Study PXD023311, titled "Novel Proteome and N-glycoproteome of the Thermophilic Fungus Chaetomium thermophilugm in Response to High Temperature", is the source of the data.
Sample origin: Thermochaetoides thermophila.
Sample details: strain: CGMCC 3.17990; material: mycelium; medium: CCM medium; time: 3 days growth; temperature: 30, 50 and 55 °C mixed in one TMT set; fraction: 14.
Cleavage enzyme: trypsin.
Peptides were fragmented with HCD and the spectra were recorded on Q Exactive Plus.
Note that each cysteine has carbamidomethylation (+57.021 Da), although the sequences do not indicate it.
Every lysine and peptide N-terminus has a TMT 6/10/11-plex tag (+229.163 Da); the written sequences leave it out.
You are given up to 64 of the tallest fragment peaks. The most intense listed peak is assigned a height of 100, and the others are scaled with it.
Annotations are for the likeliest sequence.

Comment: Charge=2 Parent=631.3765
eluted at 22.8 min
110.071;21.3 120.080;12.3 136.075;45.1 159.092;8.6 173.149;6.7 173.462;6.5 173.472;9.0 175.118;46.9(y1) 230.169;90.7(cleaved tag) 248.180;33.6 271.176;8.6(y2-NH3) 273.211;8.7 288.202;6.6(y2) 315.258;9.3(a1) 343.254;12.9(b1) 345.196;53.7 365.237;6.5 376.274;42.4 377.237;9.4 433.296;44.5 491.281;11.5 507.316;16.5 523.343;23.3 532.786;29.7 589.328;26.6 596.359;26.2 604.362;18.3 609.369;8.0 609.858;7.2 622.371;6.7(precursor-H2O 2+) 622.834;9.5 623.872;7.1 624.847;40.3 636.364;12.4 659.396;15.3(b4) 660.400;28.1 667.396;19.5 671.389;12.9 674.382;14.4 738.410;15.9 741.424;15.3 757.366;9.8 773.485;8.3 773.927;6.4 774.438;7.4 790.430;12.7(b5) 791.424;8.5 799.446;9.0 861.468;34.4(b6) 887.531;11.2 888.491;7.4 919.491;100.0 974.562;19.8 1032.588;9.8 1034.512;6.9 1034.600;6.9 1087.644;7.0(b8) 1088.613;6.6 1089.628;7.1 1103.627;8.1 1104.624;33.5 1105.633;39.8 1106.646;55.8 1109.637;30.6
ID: LTQSMAIIR
Confidence: high
Calculated mass: 1260.7427 Da
Mass error: -3.4 ppm
Intensity explained: 19%
Cleavages seen: 6 of 8
From protein: Glutathione S-transferase class-mu 26 kDa isozyme (P08515)
Location: 65-73
Organism: Schistosoma japonicum
Neutral mass: 1260.738 Da
Residues whose order the peaks leave open: T2-S4